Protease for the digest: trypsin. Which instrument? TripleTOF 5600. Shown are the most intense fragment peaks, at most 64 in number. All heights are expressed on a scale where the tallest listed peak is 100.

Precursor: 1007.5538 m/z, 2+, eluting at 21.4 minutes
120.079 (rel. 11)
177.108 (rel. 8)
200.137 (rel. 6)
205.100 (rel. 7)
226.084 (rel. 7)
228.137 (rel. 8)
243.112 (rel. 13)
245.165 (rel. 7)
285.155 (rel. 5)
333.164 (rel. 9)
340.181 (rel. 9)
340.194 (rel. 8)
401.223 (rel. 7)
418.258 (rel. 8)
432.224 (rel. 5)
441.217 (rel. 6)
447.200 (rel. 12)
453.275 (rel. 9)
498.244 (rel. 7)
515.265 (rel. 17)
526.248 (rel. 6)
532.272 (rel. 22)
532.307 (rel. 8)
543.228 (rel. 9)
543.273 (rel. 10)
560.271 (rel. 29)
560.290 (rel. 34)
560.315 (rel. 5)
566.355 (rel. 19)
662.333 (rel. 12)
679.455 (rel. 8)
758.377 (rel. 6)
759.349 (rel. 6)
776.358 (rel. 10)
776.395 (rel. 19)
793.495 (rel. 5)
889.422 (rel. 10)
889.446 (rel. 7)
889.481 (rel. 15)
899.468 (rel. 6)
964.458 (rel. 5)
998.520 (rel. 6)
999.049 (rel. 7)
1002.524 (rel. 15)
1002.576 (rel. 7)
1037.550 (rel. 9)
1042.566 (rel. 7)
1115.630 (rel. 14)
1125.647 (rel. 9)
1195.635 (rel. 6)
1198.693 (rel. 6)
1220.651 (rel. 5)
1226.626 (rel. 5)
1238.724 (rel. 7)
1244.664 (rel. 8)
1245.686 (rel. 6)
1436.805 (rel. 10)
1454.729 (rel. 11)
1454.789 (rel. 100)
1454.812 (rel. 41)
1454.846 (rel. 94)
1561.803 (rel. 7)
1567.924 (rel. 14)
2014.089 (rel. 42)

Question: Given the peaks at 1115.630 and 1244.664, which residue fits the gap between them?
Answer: The gap is 129.034, which matches glutamate (E), residue mass 129.043.

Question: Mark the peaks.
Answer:
y4	418.258
y6 +ED	662.333
y8 +IN	889.446
y10 +LL	1115.630
y11 +E	1244.664
y13 +PL	1454.812
y14 +L	1567.924
b2 +GF	205.100
b4 +QN	447.200
b5 +L	560.290
b8 +PLE	899.468
b10 +LL	1125.647
b11 +I	1238.724
y7-H2O	758.377
y7-NH3	759.349
y13-H2O	1436.805
precursor-NH3^2	999.049
precursor	2014.089
internal LPLE	453.275
internal PLELL	566.355
imm. F	120.079

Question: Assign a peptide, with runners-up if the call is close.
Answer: GFQNLPLELLINEDGTLK
Chance of being right: 99%

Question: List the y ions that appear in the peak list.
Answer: y4, y6, y8, y10, y11, y13 and y14.